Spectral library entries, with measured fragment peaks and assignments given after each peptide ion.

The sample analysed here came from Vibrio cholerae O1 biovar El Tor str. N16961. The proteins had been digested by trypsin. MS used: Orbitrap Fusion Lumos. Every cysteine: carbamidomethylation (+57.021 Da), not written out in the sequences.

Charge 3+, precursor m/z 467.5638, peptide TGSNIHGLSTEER
mass 102.0551 h 13 annotation E immonium
mass 110.0715 h 37 annotation H immonium
mass 113.0706 h 6
mass 116.4968 h 4
mass 117.1020 h 6
mass 119.4436 h 4
mass 120.0803 h 6
mass 129.1022 h 26
mass 130.0861 h 7
mass 131.0812 h 20 annotation a2
mass 136.0760 h 36
mass 143.1183 h 8 annotation internal GL-28
mass 147.1125 h 5
mass 159.0761 h 21 annotation b2
mass 171.1129 h 10 annotation internal GL
mass 171.1487 h 23
mass 173.1287 h 16 annotation internal LS-28
mass 175.1189 h 29 annotation y1
mass 195.0876 h 8 annotation internal HG
mass 199.1436 h 9
mass 201.0863 h 8
mass 201.1243 h 7 annotation internal LS
mass 202.0820 h 14 annotation internal SN
mass 211.1084 h 7
mass 213.0882 h 6
mass 234.1466 h 8
mass 247.0452 h 5
mass 249.1599 h 9
mass 259.1021 h 9 annotation internal GSN
mass 300.1800 h 11
mass 304.1618 h 23 annotation y2
mass 326.6754 h 8
mass 344.1916 h 13
mass 362.0291 h 8
mass 363.0228 h 7
mass 364.0263 h 12
mass 391.2024 h 7
mass 424.2249 h 8
mass 433.2034 h 8 annotation y3
mass 434.0857 h 12
mass 448.7155 h 8
mass 449.2077 h 7
mass 452.2191 h 8
mass 464.7286 h 46 annotation y8^2+
mass 481.2540 h 7
mass 506.2292 h 8
mass 509.2496 h 11
mass 525.2660 h 20
mass 529.2643 h 11
mass 578.2919 h 8 annotation y10^2+
mass 587.7605 h 41
mass 599.3535 h 16
mass 601.8014 h 9
mass 602.3044 h 10
mass 621.2816 h 34 annotation y5
mass 621.8071 h 29 annotation y11^2+
mass 622.2991 h 21
mass 638.3530 h 7
mass 641.3122 h 17 annotation y12-18^2+
mass 643.2731 h 12
mass 643.7849 h 9
mass 650.3191 h 37 annotation y12^2+
mass 657.3300 h 16
mass 725.3877 h 10
mass 734.3668 h 14 annotation y6
mass 791.3900 h 100 annotation y7
mass 823.4379 h 16
mass 894.4802 h 11
mass 928.4376 h 46
mass 938.4370 h 10
Confidence in the match: 0.99

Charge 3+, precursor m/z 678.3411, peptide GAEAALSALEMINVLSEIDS
mass 101.0711 h 31 annotation a2
mass 102.0552 h 46 annotation E immonium
mass 104.0532 h 22 annotation M immonium
mass 106.0502 h 63 annotation y1
mass 120.0810 h 65
mass 129.0662 h 44 annotation b2
mass 129.1022 h 30
mass 130.0859 h 13
mass 133.0611 h 21
mass 133.0863 h 25
mass 136.0759 h 69
mass 143.1183 h 20
mass 147.1122 h 20
mass 157.1333 h 20
mass 171.1130 h 12
mass 173.0918 h 15
mass 173.1279 h 14
mass 183.1126 h 20
mass 185.1289 h 13
mass 185.1646 h 16
mass 186.1239 h 27
mass 189.0863 h 12
mass 201.0871 h 33
mass 201.1228 h 29
mass 203.0663 h 71 annotation y2-18
mass 204.1341 h 16
mass 210.0256 h 20
mass 214.1198 h 23
mass 215.1392 h 18
mass 217.0819 h 46
mass 221.0767 h 100 annotation y2
mass 223.1090 h 24
mass 228.1342 h 25
mass 229.1185 h 32
mass 238.1801 h 12
mass 243.1349 h 19
mass 254.1502 h 12 annotation internal ALS-18
mass 258.1086 h 38 annotation b3
mass 259.1801 h 16
mass 263.1392 h 48
mass 272.1239 h 48
mass 272.1613 h 14 annotation internal ALS
mass 274.2018 h 38
mass 287.1751 h 19
mass 298.1402 h 12
mass 311.1355 h 16 annotation b4-18
mass 312.1555 h 32 annotation internal LSE-18
mass 315.1680 h 14
mass 316.1505 h 14 annotation y3-18
mass 327.2036 h 30 annotation internal INV
mass 329.1465 h 31 annotation b4
mass 330.1671 h 37 annotation internal LSE
mass 331.2237 h 20
mass 340.1505 h 13
mass 359.1726 h 13 annotation internal MIN
mass 372.1870 h 15 annotation a5
mass 374.1732 h 15 annotation internal LEM
mass 396.2258 h 14
mass 397.2066 h 13
mass 400.1809 h 43 annotation b5
mass 401.1955 h 14
mass 416.2190 h 14
mass 424.2217 h 12
mass 445.1948 h 20 annotation y4-18
mass 468.2468 h 16
mass 469.2073 h 18
mass 507.2888 h 29
mass 513.2709 h 36 annotation b6
mass 525.2646 h 26
mass 532.2332 h 16 annotation y5-18
mass 540.2415 h 29
mass 561.2613 h 16
mass 582.2888 h 16 annotation b7-18
mass 587.2862 h 14
mass 600.2999 h 21 annotation b7
mass 639.3353 h 17
mass 643.8384 h 12
mass 644.8275 h 23
mass 645.3192 h 24 annotation y6-18
mass 653.3259 h 23 annotation b8-18
mass 656.3608 h 14
mass 659.8657 h 38
mass 660.8501 h 99
mass 662.3127 h 22
mass 662.8365 h 42
mass 671.3348 h 18 annotation b8
mass 672.3483 h 12 annotation parent-18^3+
mass 763.3552 h 12
mass 784.4091 h 15 annotation b9
mass 786.3970 h 13
mass 787.3994 h 18
mass 858.4366 h 19
mass 895.4435 h 14 annotation b10-18
mass 901.4246 h 17
mass 913.4584 h 33 annotation b10
mass 927.4575 h 12
mass 971.5188 h 18 annotation y9-18
mass 972.4716 h 45 annotation y9-17
mass 1044.5004 h 15 annotation b11
mass 1085.5476 h 25
Confidence in the match: 0.99